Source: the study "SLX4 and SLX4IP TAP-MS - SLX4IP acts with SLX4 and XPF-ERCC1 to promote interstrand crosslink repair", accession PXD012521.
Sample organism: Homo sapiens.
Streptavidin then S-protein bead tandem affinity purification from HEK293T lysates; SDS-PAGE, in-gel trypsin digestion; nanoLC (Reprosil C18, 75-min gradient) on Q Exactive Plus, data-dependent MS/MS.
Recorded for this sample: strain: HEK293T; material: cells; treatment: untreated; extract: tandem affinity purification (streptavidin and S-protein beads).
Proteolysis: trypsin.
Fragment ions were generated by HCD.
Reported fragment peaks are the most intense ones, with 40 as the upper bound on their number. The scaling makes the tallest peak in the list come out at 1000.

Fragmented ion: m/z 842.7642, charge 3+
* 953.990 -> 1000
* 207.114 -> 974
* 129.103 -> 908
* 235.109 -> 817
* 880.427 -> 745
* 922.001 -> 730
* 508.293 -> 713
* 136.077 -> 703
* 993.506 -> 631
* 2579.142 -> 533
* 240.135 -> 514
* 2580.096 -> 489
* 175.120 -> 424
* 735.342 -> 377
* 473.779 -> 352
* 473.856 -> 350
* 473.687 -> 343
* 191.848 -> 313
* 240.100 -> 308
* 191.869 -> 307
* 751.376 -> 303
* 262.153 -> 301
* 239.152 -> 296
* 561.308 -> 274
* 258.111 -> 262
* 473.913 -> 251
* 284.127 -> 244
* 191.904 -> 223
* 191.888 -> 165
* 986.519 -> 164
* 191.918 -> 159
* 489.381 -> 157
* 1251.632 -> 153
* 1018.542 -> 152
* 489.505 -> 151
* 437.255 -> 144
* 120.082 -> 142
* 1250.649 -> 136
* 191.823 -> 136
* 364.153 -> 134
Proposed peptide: AYEQKPADLLM[Oxidation]EKLEQDFVSR, probability 99%
Modified residues: oxidation on M11 | Theoretical neutral mass: 2525.2472 Da | Error: +9.3 ppm | Matched intensity: 52% | Measured neutral mass: 2525.271 Da
Identified fragments: imm(F) at 120.08 | imm(Y) at 136.08 | y1 at 175.12 | a2 at 207.11 | b2 at 235.11 | internal EQ-H2O at 240.10 | internal EQ at 258.11 | y2 at 262.15 | internal PAD at 284.13 | b3 at 364.15 | y4 at 508.29 | y9(2+) at 561.31 | y6 at 751.38 | y7 at 880.43 | y16(2+) at 953.99 | y8 at 993.51 | y10 at 1250.65